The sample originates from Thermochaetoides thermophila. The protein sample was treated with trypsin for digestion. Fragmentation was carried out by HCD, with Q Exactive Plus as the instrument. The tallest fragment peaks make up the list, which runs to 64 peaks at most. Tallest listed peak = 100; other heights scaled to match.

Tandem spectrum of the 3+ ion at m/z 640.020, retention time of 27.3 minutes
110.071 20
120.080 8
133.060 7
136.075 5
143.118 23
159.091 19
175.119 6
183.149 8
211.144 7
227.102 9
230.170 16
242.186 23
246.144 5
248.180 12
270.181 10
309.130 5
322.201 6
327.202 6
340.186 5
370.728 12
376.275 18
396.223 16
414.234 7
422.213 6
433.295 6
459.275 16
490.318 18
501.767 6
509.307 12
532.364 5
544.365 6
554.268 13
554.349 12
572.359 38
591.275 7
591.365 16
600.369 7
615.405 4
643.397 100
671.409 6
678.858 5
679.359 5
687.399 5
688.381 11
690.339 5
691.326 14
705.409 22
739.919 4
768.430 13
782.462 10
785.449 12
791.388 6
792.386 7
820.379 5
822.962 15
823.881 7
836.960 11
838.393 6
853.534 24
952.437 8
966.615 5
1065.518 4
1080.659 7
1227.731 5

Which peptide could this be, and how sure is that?
[TMT6plex]-AASLAPLLNFHGGGHLN
Assignment confidence: 99%

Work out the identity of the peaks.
[(110.07, "imm. H"), (120.08, "imm. F"), (133.06, "y1"), (183.15, "internal PL-CO"), (211.14, "internal PL"), (230.17, "tag ion"), (246.14, "y2"), (309.13, "internal HGGG"), (422.21, "y4-H2O"), (459.28, "b3"), (544.37, "a4"), (554.27, "y6"), (554.35, "b4-H2O"), (572.36, "b4"), (615.41, "a5"), (643.40, "b5"), (691.33, "y7"), (739.92, "b13²⁺"), (768.43, "b14²⁺"), (836.96, "b15²⁺"), (838.39, "y8"), (853.53, "b7"), (952.44, "y9"), (966.62, "b8"), (1065.52, "y10"), (1080.66, "b9"), (1227.73, "b10")]

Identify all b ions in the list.
b3, b4, b5, b7, b8, b9, b10, b13, b14 and b15.

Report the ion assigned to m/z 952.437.
mz=952.437; ion=y9; description=the last 9 residues (NFHGGGHLN), charge 1+

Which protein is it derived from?
Superoxide dismutase (CTHT_0019550, G0S339, Chaetomium thermophilum), residues 87 to 103.

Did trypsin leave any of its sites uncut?
Count: 0.